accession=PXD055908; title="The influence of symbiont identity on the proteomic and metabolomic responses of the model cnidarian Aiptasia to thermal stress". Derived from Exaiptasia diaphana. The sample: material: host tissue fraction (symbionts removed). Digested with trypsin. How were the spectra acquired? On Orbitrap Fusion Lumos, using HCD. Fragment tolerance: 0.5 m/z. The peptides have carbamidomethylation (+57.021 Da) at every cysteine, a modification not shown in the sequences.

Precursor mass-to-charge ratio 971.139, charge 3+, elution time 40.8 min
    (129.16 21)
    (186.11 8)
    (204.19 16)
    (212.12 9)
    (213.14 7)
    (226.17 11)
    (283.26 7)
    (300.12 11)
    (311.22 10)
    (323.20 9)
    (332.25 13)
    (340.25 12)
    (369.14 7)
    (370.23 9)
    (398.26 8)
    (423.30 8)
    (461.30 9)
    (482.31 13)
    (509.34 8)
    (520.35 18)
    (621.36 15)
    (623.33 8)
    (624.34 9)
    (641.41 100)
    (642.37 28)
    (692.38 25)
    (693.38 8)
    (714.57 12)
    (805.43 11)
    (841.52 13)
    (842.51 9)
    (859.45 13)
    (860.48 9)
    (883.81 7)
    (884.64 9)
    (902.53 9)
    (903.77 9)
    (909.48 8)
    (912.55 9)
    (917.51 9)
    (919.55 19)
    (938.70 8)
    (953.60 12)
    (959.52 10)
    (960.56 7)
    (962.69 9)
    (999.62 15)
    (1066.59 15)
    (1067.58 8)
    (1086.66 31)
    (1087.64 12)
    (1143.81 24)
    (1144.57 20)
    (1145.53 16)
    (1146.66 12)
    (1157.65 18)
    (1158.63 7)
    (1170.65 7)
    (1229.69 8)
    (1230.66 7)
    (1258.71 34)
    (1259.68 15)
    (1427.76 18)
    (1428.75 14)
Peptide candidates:
1. VSGPGVEPHGVEPNKPTYFNIACEGAGK (almost certain)
Mods: only the fixed ones
Molecular formula: C128H195N35O41S
Calculated monoisotopic mass: 2910.3970 Da
Intensity explained: 35%
Bond coverage: 14 of 27
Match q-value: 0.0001
Residues whose order the peaks leave open: V1-S2, G3-G5, V6-E7, P8-G10, V11-K15, P16-T17, G25-A26, G27-K28
Assignments: 129.16 -> y1-H2O, 186.11 -> y2-H2O, 204.19 -> y2, 226.17 -> b3-H2O, 311.22 -> y6^2, 323.20 -> b4-H2O, 332.25 -> y4, 398.26 -> b5, 461.30 -> y5, 621.36 -> y6, 692.38 -> y7, 693.38 -> y7 M+1, 714.57 -> y13^2, 805.43 -> y8, 909.48 -> y26^3, 917.51 -> b10, 919.55 -> y9, 1066.59 -> y10, 1067.58 -> y10 M+1, 1143.81 -> y21^2, 1229.69 -> y11, 1230.66 -> y11 M+1, 1427.76 -> y13, 1428.75 -> y13 M+1